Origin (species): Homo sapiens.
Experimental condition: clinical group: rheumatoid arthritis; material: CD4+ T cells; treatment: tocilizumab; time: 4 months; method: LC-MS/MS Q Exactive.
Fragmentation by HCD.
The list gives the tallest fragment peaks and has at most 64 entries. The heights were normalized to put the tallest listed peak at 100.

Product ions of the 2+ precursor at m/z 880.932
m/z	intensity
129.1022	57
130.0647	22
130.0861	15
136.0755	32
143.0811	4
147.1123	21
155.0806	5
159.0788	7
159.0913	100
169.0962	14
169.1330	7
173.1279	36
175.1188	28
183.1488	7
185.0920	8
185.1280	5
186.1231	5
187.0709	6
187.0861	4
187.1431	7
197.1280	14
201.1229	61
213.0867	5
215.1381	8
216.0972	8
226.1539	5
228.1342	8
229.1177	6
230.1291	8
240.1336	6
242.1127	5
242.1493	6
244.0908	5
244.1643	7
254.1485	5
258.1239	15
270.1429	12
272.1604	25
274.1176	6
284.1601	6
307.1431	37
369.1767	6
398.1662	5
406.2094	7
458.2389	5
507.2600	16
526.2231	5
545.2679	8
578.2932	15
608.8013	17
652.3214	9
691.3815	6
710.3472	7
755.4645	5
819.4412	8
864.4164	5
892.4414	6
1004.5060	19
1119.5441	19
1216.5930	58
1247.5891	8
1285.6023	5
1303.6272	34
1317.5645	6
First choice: SLAWSPDGQQLATVC(+57.02)K (prob. 99%)
PTMs: carbamidomethylation on C15; Molecular formula: C76H121N21O25S; Theoretical neutral mass: 1759.8563 Da; Intensity explained: 70%; From protein: Coronin-7 (CORO7, P57737); Protein's organism: Homo sapiens; Residues whose order the peaks leave open: S1-L2, G8-Q9
Assigned peaks:
ion	m/z
y1-18	129.1022
y1-17	130.0861
y1	147.1123
imm(W)	159.0913
a2	173.1279
SP internal	185.0920
LA internal	185.1280
b2	201.1229
PD internal	213.0867
AW-28 internal	230.1291
QL internal	242.1493
a3	244.1643
b3-18	254.1485
AW internal	258.1239
b3	272.1604
WS internal	274.1176
y2	307.1431
PDGQ internal	398.1662
y3	406.2094
b4	458.2389
y4	507.2600
PDGQQ internal	526.2231
b5	545.2679
y5	578.2932
y11(2+)	608.8013
y12(2+)	652.3214
y6	691.3815
y7	819.4412
y9	1004.5060
y10	1119.5441
y11	1216.5930
y12-18	1285.6023
y12	1303.6272